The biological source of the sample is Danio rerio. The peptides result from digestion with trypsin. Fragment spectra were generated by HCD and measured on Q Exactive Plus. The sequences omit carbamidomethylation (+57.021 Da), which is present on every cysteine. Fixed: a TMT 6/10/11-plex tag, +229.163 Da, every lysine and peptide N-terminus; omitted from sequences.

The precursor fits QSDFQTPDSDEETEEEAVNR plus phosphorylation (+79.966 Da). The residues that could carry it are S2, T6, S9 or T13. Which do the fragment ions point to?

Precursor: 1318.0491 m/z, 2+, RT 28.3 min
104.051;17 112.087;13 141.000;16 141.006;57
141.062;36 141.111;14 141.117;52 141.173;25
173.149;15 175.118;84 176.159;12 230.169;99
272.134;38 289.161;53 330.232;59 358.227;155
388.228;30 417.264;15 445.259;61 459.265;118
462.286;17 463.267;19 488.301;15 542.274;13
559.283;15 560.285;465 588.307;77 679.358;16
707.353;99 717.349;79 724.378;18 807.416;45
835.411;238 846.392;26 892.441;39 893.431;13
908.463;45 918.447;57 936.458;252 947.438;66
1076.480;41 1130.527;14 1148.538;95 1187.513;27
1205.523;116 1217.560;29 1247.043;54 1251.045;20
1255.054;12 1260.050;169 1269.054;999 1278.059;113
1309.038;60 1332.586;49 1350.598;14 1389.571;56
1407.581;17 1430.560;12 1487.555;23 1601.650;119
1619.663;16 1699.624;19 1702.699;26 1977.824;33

The site is S9: QSDFQTPDS(+79.97)DEETEEEAVNR. The observation of b6 at 936.458, b8 at 1148.538 and y12 at 1487.555 is consistent with S9 and inconsistent with T6. Checked against y8 at 947.438, y9 at 1076.480 and y10 at 1205.523: S9 fits, no fit for T13. S9 fits b3 at 560.285, b5 at 835.411 and b6 at 936.458; the alternative, S2, fails to.

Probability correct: 99%
Peak identities: y1 +R = 175.118; y2 +N = 289.161; y3 +V = 388.228; y4 +A = 459.265; y5 +E = 588.307; y6 +E = 717.349; y7 +E = 846.392; y8 +T = 947.438; y9 +E = 1076.480; y10 +E = 1205.523; y12 +S(+79.97)D = 1487.555; y14 +PD = 1699.624; b1 +Q = 358.227; b2 +S = 445.259; b3 +D = 560.285; b4 +F = 707.353; b5 +Q = 835.411; b6 +T = 936.458; b8 +PD = 1148.538; b10 +S(+79.97)D = 1430.560; y2-NH3 = 272.134; y10-H2O = 1187.513; y12-H3PO4 = 1389.571; y14-H3PO4 = 1601.650; y15-H3PO4 = 1702.699; y17-H3PO4 = 1977.824; b3-H2O = 542.274; b6-H2O = 918.447; b8-H2O = 1130.527; b9-H3PO4 = 1217.560; b10-H3PO4 = 1332.586; a1 = 330.232; a2 = 417.264; a4 = 679.358; a5 = 807.416; a6 = 908.463; p-H3PO4++ = 1269.054; p-H2O++ = 1309.038; Imm-R-NH3 = 112.087; intact tag = 230.169